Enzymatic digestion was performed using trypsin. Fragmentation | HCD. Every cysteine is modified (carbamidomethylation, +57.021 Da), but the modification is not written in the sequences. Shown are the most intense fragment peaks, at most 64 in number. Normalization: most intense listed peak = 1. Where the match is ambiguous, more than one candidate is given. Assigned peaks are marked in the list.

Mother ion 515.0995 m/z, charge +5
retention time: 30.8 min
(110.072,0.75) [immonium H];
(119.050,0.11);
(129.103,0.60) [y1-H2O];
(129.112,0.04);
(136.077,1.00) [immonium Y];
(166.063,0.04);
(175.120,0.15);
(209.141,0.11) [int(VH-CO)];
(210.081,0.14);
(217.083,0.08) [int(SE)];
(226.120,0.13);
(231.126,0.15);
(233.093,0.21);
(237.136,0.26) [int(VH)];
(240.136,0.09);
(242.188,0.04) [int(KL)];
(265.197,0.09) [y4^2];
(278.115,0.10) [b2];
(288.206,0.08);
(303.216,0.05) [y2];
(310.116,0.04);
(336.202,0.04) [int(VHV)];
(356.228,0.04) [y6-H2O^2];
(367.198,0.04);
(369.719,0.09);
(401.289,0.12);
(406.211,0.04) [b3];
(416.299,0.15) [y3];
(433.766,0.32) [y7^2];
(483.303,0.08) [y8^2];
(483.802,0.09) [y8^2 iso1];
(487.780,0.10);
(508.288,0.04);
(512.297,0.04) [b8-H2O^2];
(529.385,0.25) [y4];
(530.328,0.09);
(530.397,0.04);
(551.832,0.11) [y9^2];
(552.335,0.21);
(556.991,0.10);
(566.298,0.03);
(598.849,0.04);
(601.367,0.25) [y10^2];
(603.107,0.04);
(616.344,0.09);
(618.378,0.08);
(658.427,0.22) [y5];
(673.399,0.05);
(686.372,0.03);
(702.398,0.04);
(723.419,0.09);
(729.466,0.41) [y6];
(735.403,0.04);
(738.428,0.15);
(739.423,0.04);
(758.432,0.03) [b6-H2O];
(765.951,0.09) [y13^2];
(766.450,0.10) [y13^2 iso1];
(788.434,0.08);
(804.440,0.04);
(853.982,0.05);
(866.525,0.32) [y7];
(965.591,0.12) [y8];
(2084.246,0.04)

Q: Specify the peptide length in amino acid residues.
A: Its length is 21 residues.

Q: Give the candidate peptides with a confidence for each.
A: YNKLKEKHSELVHVHAELLRK
How sure: near certain
Also possible: nothing close

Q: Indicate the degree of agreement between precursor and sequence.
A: The theoretical value, m/z 515.0962, yields a relative error of +6.4 ppm.

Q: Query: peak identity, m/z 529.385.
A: The ion observed at m/z 529.385 is y4. It represents the last 4 residues (LLRK), charge 1+.